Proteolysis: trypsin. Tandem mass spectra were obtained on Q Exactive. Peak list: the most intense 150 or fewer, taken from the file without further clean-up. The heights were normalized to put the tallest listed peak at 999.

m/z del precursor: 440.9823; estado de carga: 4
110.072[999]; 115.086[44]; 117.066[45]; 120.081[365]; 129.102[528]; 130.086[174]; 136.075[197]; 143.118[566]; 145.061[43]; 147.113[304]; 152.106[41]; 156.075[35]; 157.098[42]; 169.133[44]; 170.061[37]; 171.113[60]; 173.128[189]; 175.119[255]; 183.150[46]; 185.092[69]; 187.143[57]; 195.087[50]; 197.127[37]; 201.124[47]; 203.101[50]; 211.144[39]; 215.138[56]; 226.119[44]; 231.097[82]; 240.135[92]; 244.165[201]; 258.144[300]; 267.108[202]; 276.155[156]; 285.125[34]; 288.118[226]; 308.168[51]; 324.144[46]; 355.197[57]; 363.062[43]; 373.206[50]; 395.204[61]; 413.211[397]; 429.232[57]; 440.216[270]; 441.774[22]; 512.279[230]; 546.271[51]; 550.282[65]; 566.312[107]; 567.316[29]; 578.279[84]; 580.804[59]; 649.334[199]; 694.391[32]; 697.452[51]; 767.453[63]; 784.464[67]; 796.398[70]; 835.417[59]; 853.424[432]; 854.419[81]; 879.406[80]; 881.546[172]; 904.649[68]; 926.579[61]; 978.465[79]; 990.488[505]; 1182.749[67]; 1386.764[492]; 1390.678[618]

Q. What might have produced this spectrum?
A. ISGLTEGLHGFHVHEK, probability 99%

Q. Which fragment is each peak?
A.
- y1, 147.113
- y2, 276.155
- y3, 413.211
- y4, 512.279
- y5, 649.334
- y6, 796.398
- y7, 853.424
- y8, 990.488
- y10++, 580.804
- y12, 1390.678
- b2, 201.124
- b3, 258.144
- y1-H2O, 129.102
- y1-NH3, 130.086
- y3-H2O, 395.204
- y7-H2O, 835.417
- b3-H2O, 240.135
- a2, 173.128
- int(SG-CO), 117.066
- int(GL-CO), 143.118
- int(SG), 145.061
- int(GL), 171.113
- int(LT-CO), 187.143
- int(HG), 195.087
- int(LT-H2O), 197.127
- int(TE-CO), 203.101
- int(LT), 215.138
- int(TE), 231.097
- int(HE), 267.108
- int(TEG), 288.118
- int(GLH), 308.168
- immonium H, 110.072
- immonium F, 120.081

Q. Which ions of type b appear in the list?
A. b2 and b3.